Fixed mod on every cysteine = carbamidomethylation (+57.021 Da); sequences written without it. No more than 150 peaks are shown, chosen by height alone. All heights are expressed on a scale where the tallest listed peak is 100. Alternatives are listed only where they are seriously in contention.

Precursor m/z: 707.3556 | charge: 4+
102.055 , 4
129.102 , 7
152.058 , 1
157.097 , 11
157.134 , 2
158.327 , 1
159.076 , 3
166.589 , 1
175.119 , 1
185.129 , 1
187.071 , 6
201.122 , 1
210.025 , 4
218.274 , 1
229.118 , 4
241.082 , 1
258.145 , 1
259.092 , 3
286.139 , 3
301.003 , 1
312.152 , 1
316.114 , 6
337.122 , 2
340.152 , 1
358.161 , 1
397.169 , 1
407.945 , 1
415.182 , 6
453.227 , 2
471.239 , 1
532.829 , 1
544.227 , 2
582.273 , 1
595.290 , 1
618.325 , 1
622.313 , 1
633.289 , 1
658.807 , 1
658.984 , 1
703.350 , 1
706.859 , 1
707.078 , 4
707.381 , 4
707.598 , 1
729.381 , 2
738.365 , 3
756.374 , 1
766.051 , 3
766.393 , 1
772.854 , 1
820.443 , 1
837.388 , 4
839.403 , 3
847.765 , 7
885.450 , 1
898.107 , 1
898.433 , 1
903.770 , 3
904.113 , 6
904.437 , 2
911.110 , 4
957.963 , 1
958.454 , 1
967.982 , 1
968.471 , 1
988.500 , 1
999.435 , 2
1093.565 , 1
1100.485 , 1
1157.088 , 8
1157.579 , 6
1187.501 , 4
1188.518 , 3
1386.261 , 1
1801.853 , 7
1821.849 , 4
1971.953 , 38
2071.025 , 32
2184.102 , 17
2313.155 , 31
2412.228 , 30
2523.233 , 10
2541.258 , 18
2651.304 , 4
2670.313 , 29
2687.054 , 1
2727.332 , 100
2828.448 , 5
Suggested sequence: VGEEVEIVGIKETQKSTCTGVEMFR
Match probability: 0.99
Explained intensity: 83%
Backbone bonds with an ion: 20 of 24
Protein match: Elongation factor Tu (tufA, P0A6N3)
Residues: 239-263
Taxon: Escherichia coli
Precursor neutral mass: 2825.393 Da
Stretches of unproven order: T13-K15, G20-V21, M23-F24
Labelled peaks: 102.055 immonium E; 129.102 a2+; 157.097 b2+; 159.076 internal-TG; 175.119 y1+; 187.071 internal-GE; 201.122 internal-EV-CO; 229.118 internal-EV; 241.082 internal-EE-H2O; 258.145 a3+; 259.092 internal-EE; 286.139 b3+; 316.114 internal-GEE; 340.152 internal-EEV-H2O; 358.161 internal-EEV; 397.169 b4-H2O+; 415.182 b4+; 453.227 y3+; 582.273 y4+; 738.365 y6+; 756.374 b7+; 772.854 y13++; 820.443 b15++; 837.388 y14++; 839.403 y7+; 847.765 y22+++; 957.963 y16++; 999.435 y8+; 1100.485 y9+; 1157.088 y20++; 1187.501 y10+; 1801.853 y15+; 1971.953 y17+; 2071.025 y18+; 2184.102 y19+; 2313.155 y20+; 2412.228 y21+; 2523.233 y22-H2O+; 2541.258 y22+; 2670.313 y23+; 2727.332 y24+

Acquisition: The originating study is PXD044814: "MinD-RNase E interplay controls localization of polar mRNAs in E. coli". The specimen is from Escherichia coli. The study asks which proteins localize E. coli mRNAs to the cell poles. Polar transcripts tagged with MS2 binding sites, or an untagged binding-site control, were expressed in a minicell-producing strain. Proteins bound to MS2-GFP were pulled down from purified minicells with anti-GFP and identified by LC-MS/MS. Sample conditions: strain: chi1488 (minicell-producing); material: minicells (cell poles); extract: anti-GFP pull-down of MS2-GFP-bound RNA, on-bead tryptic digest. Protein cleavage by trypsin. Analysis was carried out on Q Exactive Plus. Multiply charged fragments may be listed at their singly charged m/z, since the data were charge-deconvoluted.